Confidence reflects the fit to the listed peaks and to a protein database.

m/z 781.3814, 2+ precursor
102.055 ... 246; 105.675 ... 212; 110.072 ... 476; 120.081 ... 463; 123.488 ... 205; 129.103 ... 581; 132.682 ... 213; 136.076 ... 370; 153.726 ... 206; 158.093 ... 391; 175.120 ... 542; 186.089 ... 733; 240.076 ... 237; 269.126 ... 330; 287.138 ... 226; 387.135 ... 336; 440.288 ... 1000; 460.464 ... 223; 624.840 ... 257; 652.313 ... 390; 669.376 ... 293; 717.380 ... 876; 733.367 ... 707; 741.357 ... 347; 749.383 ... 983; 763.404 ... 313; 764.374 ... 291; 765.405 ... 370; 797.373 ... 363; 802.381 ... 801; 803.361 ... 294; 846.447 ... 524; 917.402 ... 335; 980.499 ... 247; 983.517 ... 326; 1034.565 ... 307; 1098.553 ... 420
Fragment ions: [(175.120, "y1"), (797.373, "y6"), (186.089, "b2"), (287.138, "b3"), (652.313, "b6"), (765.405, "b7"), (980.499, "b9"), (983.517, "y8-64"), (1098.553, "y9-64"), (269.126, "b3-18"), (158.093, "a2"), (749.383, "precursor-64^2"), (110.072, "Imm-H")]
Putative peptide: NATLDHITNM[+15.9949]IM[+15.9949]R, probability 99%
Modifications: oxidation on M10 and oxidation on M12; Mass error: +6.0 ppm; Cleavages seen: 6 of 12; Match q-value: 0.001; Measured neutral mass: 1560.748 Da; Order taken from the database: N1-A2, L4-H6, T8-N9, M10-M12

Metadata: The sample under study is from Saccharomyces cerevisiae. Conditions of this sample: material: mitochondria; genotype: wild type; method: Orbitrap Exploris 480, DDA positive mode. Proteins were subjected to digestion with trypsin. MS2 fragmentation method: HCD.